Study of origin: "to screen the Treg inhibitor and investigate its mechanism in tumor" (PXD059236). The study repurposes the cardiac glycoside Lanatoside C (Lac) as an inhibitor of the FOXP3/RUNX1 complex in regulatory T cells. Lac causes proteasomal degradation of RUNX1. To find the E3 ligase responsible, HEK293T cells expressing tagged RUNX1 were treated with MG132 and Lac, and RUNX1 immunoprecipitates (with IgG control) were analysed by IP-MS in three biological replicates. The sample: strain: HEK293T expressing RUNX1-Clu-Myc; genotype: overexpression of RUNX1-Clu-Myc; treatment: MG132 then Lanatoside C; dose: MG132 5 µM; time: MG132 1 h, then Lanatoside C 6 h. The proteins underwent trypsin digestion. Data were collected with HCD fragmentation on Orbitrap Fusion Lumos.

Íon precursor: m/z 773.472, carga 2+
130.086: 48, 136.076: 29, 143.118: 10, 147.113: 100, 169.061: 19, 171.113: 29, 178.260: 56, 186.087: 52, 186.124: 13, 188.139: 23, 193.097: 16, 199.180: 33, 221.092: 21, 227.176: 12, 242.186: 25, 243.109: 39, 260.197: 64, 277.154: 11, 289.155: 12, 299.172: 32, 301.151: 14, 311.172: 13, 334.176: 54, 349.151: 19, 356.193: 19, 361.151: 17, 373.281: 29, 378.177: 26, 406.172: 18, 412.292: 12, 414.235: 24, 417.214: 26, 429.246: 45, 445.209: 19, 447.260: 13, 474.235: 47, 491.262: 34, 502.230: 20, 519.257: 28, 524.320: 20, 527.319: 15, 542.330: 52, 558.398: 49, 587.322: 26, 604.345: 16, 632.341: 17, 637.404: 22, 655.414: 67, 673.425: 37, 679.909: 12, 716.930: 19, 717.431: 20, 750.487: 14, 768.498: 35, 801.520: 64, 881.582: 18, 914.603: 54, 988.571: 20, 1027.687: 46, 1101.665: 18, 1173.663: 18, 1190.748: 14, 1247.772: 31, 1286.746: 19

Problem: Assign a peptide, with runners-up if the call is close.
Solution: IGQGYLIKDGKLIK
Probability: 99%
Close rivals: none

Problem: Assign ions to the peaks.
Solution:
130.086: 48 y1-NH3+, 136.076: 29 imm. Y, 143.118: 10 a2+, 147.113: 100 y1+, 169.061: 19 n/a, 171.113: 29 b2+, 178.260: 56 n/a, 186.087: 52 GQ internal, 186.124: 13 GK internal, 188.139: 23 n/a, 193.097: 16 GY-CO internal, 199.180: 33 LI-CO internal, 221.092: 21 GY internal, 227.176: 12 LI internal, 242.186: 25 y2-H2O+, 243.109: 39 GQG internal, 260.197: 64 y2+, 277.154: 11 YL internal, 289.155: 12 n/a, 299.172: 32 b3+, 301.151: 14 KDG internal, 311.172: 13 n/a, 334.176: 54 GYL internal, 349.151: 19 QGY internal, 356.193: 19 b4+, 361.151: 17 n/a, 373.281: 29 y3+, 378.177: 26 n/a, 406.172: 18 GQGY internal, 412.292: 12 GKLI internal, 414.235: 24 IKDG internal, 417.214: 26 n/a, 429.246: 45 KDGK internal, 445.209: 19 n/a, 447.260: 13 GYLI internal, 474.235: 47 n/a, 491.262: 34 a5+, 502.230: 20 b5-NH3+, 519.257: 28 b5+, 524.320: 20 n/a, 527.319: 15 n/a, 542.330: 52 n/a, 558.398: 49 y5+, 587.322: 26 n/a, 604.345: 16 a6+, 632.341: 17 b6+, 637.404: 22 n/a, 655.414: 67 y6-H2O+, 673.425: 37 y6+, 679.909: 12 y12-NH3++, 716.930: 19 y13++, 717.431: 20 y13++ iso1, 750.487: 14 n/a, 768.498: 35 n/a, 801.520: 64 y7+, 881.582: 18 n/a, 914.603: 54 y8+, 988.571: 20 n/a, 1027.687: 46 y9+, 1101.665: 18 n/a, 1173.663: 18 b11+, 1190.748: 14 y10+, 1247.772: 31 y11+, 1286.746: 19 b12+